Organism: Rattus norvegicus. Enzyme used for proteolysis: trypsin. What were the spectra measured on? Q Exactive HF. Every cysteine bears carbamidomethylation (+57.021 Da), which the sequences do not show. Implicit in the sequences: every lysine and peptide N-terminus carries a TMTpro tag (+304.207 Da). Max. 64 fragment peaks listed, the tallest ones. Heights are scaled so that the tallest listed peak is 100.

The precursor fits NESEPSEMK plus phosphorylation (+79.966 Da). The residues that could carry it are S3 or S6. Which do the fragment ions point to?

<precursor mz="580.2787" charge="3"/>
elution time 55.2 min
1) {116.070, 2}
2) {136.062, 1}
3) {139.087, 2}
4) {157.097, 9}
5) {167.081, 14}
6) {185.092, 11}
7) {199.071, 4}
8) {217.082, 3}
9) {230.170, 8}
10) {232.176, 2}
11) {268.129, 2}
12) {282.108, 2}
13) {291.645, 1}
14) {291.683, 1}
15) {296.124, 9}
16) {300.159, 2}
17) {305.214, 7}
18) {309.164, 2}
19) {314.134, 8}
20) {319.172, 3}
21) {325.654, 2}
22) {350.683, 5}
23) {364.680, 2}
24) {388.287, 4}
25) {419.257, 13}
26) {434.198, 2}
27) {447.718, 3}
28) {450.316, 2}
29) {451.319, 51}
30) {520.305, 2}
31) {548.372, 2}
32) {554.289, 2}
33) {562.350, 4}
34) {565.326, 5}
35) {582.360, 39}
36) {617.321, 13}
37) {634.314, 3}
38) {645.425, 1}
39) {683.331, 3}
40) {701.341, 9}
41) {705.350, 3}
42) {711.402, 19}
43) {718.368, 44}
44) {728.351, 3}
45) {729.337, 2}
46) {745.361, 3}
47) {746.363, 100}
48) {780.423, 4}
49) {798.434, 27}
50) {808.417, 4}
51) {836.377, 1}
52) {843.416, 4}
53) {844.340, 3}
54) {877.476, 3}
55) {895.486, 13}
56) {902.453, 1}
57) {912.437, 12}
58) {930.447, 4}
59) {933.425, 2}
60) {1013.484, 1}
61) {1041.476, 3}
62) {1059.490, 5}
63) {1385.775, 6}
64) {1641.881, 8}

It is on S3, making the peptide NES(ph)EPSEMK. y4 at 798.434, b4 at 844.340 and y5 at 895.486 can be explained by S3 but not by S6.

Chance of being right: 99%
Peaks accounted for: b4-H3PO4 = 746.363 | y1 = 451.319 | y2 = 582.360 | y4 = 798.434 | y3 = 711.402 | internal PS-H2O = 167.081 | y5 = 895.486 | b3-H3PO4 = 617.321 | b1 = 419.257 | internal PS = 185.092 | internal EPS-H2O = 296.124 | internal PS-CO = 157.097 | internal EPS = 314.134 | tag ion = 305.214 | b7-H3PO4 = 1059.490 | y4-H2O = 780.423 | b5-H3PO4 = 843.416 | b6-H3PO4 = 930.447 | internal SE-H2O = 199.071 | internal SE = 217.082 | b4 = 844.340 | y5-H2O = 877.476 | a2 = 520.305 | y2²⁺ = 291.683